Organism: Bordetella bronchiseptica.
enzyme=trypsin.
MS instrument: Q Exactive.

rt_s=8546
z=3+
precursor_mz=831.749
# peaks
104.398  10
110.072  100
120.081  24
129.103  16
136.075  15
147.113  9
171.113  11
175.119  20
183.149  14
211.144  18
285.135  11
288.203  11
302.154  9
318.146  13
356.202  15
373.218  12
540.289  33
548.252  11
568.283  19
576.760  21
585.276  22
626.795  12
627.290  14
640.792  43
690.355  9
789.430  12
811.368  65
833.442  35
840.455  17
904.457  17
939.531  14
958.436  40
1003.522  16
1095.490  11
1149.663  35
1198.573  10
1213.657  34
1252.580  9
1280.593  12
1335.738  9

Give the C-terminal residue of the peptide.
R = arginine.

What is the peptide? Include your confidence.
AGARPDQDFHGQPLVDVVM(+15.99)APTR - almost certain, 99%

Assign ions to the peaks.
175.119,y(1)
373.218,y(3)
690.355,y(6)
789.430,y(7)
904.457,y(8)
1003.522,y(9)
1213.657,y(11)
356.202,b(4)
568.283,b(6)
811.368,b(8)
958.436,b(9)
1095.490,b(10)
548.252,b(10)²⁺
576.760,b(11)²⁺
640.792,b(12)²⁺
840.455,y(8)-CH4SO
1149.663,y(11)-CH4SO
540.289,a(6)
183.149,internal PL-CO
211.144,internal PL
285.135,internal FH
318.146,internal VM(+15.99)A
110.072,H immonium
120.081,F immonium

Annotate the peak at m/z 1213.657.
The peak at m/z 1213.657 comes from y(11), that is, the last 11 residues (PLVDVVMAPTR), charge 1+.

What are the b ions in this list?
b4, b6, b8, b9, b10, b11 and b12.